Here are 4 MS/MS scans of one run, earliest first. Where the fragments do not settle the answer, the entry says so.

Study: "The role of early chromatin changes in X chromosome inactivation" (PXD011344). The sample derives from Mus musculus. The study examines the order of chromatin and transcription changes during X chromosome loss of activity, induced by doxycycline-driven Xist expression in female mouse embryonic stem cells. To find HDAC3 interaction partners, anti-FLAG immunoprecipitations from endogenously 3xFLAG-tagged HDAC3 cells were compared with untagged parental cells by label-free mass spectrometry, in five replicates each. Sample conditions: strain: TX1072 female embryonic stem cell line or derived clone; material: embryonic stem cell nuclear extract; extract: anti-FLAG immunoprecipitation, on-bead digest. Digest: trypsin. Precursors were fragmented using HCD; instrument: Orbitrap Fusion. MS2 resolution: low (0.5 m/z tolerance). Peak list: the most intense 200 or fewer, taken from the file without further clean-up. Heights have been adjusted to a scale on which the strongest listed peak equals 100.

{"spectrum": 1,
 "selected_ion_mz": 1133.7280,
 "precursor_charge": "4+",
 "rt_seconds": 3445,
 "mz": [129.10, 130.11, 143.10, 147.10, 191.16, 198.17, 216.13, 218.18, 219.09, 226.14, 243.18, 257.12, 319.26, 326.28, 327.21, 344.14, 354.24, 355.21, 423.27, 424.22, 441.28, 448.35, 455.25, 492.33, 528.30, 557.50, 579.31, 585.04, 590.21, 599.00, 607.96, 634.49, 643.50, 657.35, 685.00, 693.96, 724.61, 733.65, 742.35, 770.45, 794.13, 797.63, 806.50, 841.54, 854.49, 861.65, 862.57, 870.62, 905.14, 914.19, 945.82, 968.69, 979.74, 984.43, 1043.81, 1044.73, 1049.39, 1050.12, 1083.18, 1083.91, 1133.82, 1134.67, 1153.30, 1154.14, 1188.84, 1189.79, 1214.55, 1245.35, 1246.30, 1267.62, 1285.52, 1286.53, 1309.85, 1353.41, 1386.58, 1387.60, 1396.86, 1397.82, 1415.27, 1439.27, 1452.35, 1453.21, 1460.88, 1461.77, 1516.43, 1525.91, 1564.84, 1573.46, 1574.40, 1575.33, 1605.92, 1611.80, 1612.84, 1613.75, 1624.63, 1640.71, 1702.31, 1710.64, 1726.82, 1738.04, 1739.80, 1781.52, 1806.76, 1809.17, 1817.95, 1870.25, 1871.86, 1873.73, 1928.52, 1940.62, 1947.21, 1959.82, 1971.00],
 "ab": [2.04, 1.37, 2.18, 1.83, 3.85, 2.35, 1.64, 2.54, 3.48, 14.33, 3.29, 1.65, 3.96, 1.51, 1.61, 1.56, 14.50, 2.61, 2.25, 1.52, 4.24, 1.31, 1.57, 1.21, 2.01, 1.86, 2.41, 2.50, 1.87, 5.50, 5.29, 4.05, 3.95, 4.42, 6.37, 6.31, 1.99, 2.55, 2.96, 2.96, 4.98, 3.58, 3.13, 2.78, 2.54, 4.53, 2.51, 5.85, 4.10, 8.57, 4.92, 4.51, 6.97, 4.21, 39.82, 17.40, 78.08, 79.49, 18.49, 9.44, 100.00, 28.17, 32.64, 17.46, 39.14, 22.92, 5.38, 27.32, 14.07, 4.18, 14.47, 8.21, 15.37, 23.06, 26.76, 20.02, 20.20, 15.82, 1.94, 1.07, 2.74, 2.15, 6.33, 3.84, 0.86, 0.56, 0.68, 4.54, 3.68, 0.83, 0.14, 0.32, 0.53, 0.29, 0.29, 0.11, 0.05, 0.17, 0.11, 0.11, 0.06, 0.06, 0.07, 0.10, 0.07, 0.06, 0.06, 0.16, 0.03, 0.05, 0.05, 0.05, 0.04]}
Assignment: SMANEANHEETATPQQSSELASMEMN(+0.98)ESSRWTEEEMETAK
Match confidence: 0.45
Other contenders: SMANEANHEETATPQQSSELASMEMNESSRWTEEEMETAK at M+1 0.35
The extra dalton could be deamidation or an isotope peak.
Measured neutral mass: 4530.883 Da
Labelled peaks (top candidate): y1 +K 147.10, y2 +A 218.18, y3 +T 319.26, y5 +ME 579.31, y16^2 979.74, y19^2 +SME 1153.30, y20^2 +A 1188.84, y21^2 +L 1245.35, y22^2 +E 1309.85, y24^2 +SS 1396.86, y28^3 1083.18, b2 +SM 219.09, b9 984.43, b10^2 +E 557.50, b11 +T 1214.55, b11^2 607.96, b12 +A 1285.52, b12^2 643.50, b13 +T 1386.58, b13^2 693.96, b14^2 +P 742.35, b15^2 +Q 806.50, b16^2 +Q 870.62, y1-H2O 129.10, b12-H2O 1267.62, b13-H2O^2 685.00, a2 191.16, b17^2 or y15^2 914.19, y27^3 or y9-H2O 1049.39, b25^2 or y23^2 1353.41, b12 M+1 1286.53, b13 M+1 1387.60

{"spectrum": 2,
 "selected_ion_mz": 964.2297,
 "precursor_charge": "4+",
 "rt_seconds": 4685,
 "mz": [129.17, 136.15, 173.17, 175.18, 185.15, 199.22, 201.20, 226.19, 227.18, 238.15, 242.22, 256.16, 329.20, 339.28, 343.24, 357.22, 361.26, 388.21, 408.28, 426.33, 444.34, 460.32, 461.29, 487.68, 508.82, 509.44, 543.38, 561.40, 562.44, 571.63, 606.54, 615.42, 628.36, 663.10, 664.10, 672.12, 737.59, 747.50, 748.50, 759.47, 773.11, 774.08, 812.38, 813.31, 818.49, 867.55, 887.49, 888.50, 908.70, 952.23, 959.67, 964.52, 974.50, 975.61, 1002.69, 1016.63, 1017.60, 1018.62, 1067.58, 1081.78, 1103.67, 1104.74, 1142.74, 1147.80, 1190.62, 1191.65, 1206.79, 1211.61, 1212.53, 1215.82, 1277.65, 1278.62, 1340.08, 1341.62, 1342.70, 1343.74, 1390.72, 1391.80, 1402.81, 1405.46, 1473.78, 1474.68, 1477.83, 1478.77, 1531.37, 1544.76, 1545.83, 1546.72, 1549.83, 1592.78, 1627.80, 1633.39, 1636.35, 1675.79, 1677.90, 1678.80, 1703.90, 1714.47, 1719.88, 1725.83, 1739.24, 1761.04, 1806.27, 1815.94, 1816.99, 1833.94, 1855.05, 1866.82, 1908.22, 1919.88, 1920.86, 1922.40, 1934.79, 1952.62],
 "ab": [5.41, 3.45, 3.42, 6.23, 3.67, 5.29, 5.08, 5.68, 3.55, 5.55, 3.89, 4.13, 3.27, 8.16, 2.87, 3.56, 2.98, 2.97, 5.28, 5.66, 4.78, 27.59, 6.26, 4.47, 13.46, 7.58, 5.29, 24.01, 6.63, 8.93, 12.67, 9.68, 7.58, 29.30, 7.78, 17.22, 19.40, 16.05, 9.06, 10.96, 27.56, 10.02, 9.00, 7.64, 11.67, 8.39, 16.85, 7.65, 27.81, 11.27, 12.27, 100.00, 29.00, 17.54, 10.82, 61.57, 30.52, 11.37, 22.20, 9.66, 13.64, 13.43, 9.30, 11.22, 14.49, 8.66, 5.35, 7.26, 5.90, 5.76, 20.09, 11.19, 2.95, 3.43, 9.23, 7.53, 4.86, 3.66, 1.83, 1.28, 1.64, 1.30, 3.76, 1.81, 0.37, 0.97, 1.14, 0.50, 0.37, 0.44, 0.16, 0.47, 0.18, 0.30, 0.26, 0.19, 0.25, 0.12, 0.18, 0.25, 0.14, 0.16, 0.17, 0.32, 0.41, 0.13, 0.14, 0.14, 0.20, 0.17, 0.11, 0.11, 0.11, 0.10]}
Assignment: RDISASEGASPASLMAM(+15.99)GTTSPQLSLSSSPTASVTPSTR at M+1
Match confidence: 0.85
Theoretical neutral mass: 3851.8517 Da
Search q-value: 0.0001
Measured neutral mass: 3852.890 Da (M+1 peak)
Residues whose order the peaks leave open: R1-A5, S6-E7, G8-A9, P11-A12, G18-T19, Q23-L24, P30-T31, S33-V34, P36-T38
Labelled peaks: y1 +R 175.18, y4 +PST 460.32, y5 +T 561.40, y7 +SV 747.50, y8 +A 818.49, y10 +PT 1016.63, y10^2 508.82, y11 +S 1103.67, y12 +S 1190.62, y13 +S 1277.65, y14 +L 1390.72, y15 +S 1477.83, y18^2 +PQL 908.70, y19^2 +S 952.23, y20^2 +T 1002.69, y22^2 +GT 1081.78, b5 543.38, b7 +SE 759.47, b9 +GA 887.49, b10 +S 974.50, b10^2 487.68, b12 +PA 1142.74, b13^2 +S 615.42, b14 +L 1342.70, b14^2 672.12, b15 +M 1473.78, b15^2 737.59, b16 +A 1544.76, b16^2 773.11, b22^2 1067.58, b13-H2O 1211.61, a1 129.17, a3 357.22, p-H2O^4 959.67, y4 M+1 461.29, y5 M+1 562.44, y7 M+1 748.50, b9 M+1 888.50, b10 M+1 975.61, y10 M+1 1017.60, y12 M+1 1191.65, y13 M+1 1278.62, b14 M+1 1343.74, b15 M+1 1474.68, y15 M+1 1478.77, b16 M+1 1545.83

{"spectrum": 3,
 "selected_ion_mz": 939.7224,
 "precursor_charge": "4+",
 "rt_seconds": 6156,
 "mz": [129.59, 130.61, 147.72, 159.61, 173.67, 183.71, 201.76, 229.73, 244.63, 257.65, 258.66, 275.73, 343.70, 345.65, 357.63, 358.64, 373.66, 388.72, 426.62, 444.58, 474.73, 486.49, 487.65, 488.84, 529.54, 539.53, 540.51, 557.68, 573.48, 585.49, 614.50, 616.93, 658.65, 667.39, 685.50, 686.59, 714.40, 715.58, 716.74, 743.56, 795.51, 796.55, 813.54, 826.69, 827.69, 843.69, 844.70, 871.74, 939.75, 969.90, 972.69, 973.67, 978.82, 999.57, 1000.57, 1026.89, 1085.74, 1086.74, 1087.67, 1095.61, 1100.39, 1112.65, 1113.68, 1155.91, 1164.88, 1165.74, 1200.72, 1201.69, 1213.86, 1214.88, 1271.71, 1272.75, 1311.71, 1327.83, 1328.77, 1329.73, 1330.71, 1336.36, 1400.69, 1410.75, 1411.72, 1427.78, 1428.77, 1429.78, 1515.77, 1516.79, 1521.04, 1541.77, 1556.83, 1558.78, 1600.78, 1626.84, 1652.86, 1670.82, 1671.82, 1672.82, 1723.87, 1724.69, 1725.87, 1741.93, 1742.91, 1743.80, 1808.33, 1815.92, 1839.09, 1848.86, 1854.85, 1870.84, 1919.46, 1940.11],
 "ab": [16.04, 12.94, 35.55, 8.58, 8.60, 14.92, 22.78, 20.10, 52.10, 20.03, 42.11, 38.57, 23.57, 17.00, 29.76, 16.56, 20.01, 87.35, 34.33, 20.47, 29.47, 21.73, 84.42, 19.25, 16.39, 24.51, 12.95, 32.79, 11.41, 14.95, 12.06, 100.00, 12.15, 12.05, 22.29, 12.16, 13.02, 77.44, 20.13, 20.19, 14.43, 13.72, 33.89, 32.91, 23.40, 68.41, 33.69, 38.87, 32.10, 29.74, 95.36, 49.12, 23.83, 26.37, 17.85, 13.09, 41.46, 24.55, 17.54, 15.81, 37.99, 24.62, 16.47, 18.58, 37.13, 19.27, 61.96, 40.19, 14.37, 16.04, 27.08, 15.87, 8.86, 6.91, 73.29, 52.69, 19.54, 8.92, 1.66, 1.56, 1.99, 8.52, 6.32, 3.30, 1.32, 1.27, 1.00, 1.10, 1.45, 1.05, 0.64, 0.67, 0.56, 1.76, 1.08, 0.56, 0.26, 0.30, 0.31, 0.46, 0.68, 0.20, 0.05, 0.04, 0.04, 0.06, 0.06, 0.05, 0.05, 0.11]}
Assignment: EANELQQWITEKEAALTNEEVGADLEQVEVLQK at M+1
Match confidence: 0.85
Theoretical neutral mass: 3753.8585 Da
Measured neutral mass: 3754.860 Da (M+1 peak)
Residues whose order the peaks leave open: E1-Q6, E11-A15, L16-T17, N18-E19, G22-A23, V28-E29, V30-K33
Labelled peaks: y4 487.65, y4^2 244.63, y6 +VE 715.58, y7 +Q 843.69, y8 +E 972.69, y9 +L 1085.74, y10 +D 1200.72, y12 +GA 1328.77, y13 +V 1427.78, b6 685.50, b7 +Q 813.54, b8 +W 999.57, b9 +I 1112.65, b10 +T 1213.86, b15^2 871.74, b17^2 +LT 978.82, b19^2 +NE 1100.39, b20^2 +E 1164.88, b5-H2O 539.53, b6-H2O 667.39, b7-H2O 795.51, b9-NH3 1095.61, b17-H2O^2 969.90, b18-H2O^2 1026.89, b20-H2O^2 1155.91, y11 or y23^2 1271.71, y4 M+1 488.84, b6 M+1 686.59, y6 M+1 716.74, y7 M+1 844.70, y8 M+1 973.67, b8 M+1 1000.57, y9 M+1 1086.74, b9 M+1 1113.68, y10 M+1 1201.69, y12 M+1 1329.73, y13 M+1 1428.77

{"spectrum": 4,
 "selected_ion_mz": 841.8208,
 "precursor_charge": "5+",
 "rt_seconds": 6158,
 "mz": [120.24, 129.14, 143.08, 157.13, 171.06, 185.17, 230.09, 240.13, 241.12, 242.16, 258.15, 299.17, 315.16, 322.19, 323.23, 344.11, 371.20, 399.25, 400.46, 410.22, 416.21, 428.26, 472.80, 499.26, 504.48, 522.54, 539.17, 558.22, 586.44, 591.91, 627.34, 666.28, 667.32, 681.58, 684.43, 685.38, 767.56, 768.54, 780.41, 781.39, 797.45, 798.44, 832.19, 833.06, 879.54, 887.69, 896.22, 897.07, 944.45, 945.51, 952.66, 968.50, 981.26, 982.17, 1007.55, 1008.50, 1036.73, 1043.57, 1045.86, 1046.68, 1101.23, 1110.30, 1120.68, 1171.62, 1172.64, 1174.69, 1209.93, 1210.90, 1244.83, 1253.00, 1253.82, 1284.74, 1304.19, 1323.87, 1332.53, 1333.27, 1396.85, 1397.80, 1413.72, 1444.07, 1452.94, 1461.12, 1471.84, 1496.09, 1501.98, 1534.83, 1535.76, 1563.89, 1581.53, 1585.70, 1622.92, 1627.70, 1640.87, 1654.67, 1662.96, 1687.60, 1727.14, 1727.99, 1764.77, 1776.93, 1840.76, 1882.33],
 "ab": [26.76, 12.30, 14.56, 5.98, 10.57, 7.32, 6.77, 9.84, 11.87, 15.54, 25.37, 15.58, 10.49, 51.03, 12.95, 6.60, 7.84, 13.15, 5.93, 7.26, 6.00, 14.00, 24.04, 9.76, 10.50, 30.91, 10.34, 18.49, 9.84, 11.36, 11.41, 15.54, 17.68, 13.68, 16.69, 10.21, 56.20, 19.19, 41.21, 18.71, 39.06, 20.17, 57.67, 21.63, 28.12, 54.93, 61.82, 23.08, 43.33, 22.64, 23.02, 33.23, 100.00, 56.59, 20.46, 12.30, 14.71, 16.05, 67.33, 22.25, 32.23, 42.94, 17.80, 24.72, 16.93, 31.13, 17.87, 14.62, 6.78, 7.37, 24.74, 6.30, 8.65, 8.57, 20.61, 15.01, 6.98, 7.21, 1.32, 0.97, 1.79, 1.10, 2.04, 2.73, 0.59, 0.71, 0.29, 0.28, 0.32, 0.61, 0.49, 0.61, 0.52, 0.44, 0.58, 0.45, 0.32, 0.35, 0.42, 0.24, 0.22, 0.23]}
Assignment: LAGGNDVGIFVAGIQEGTSAEQEGLQ(+0.98)EGDQILKVNTQDFR
Match confidence: 0.50
Other contenders: LAGGNDVGIFVAGIQEGTSAEQ(+0.98)EGLQEGDQILKVNTQDFR 0.25; LAGGNDVGIFVAGIQEGTSAEQEGLQEGDQ(+0.98)ILKVNTQDFR 0.15
Same sequence; the site is what is uncertain.
Measured neutral mass: 4204.068 Da
Labelled peaks (top candidate): y2 +FR 322.19, y5 +TQD 666.28, y6 +N 780.41, y7 +V 879.54, y8 +K 1007.55, y8^2 504.48, y9 +L 1120.68, y11^2 +QI 681.58, y13^2 +GD 767.56, y14^2 +E 832.19, y19^2 1110.30, y20^2 +E 1174.69, y21^2 +A 1209.93, y22^2 +S 1253.82, y23^2 +T 1304.19, y24^2 +G 1332.53, b2 +LA 185.17, b3 +G 242.16, b4 +G 299.17, b7 +NDV 627.34, b8 +G 684.43, b9 +I 797.45, b9^2 399.25, b10 +F 944.45, b10^2 472.80, b11 +V 1043.57, b11^2 522.54, b13 +AG 1171.62, b13^2 586.44, b14 +I 1284.74, y22-H2O^2 1244.83, y24-H2O^2 1323.87, b8-NH3 667.32, immonium F 120.24, y6 M+1 781.39, b9 M+1 798.44, b10 M+1 945.51, y8 M+1 1008.50, b13 M+1 1172.64